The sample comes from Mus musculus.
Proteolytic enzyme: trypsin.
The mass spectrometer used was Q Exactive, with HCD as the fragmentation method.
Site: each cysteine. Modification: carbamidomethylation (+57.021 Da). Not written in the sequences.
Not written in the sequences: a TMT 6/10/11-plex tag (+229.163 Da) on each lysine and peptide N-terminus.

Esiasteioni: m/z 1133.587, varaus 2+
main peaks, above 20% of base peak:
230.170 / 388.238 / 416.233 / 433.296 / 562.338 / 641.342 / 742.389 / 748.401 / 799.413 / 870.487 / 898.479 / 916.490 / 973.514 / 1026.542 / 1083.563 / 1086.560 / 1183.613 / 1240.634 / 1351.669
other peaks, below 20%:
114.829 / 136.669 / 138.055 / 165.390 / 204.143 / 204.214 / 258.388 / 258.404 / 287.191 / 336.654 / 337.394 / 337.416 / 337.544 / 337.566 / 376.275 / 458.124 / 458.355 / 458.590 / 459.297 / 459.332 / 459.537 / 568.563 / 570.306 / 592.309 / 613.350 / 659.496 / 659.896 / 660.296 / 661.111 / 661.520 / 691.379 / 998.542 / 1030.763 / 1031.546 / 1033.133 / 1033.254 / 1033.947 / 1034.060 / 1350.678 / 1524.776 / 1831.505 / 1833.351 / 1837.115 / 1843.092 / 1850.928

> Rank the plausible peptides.
GEPGATGVQGPP(ox)GPAGEEGK
ID confidence: fairly high

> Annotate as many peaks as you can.
376.275 -> y1, 433.296 -> y2, 562.338 -> y3, 691.379 -> y4, 748.401 -> y5, 916.490 -> y7, 973.514 -> y8, 1086.560 -> y9, 1183.613 -> y10, 592.309 -> y10²⁺, 1240.634 -> y11, 1524.776 -> y14, 1850.928 -> y18, 287.191 -> b1, 416.233 -> b2, 570.306 -> b4, 641.342 -> b5, 742.389 -> b6, 799.413 -> b7, 898.479 -> b8, 1026.542 -> b9, 1083.563 -> b10, 1350.678 -> b13, 1351.669 -> y12-NH3, 388.238 -> a2, 613.350 -> a5, 870.487 -> a8, 998.542 -> a9, 230.170 -> intact tag

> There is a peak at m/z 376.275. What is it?
It is y1 at m/z 376.275: the last residue (K), charge 1+.

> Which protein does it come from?
Collagen alpha-1(I) chain (Col1a1, P11087), residues 438 to 457.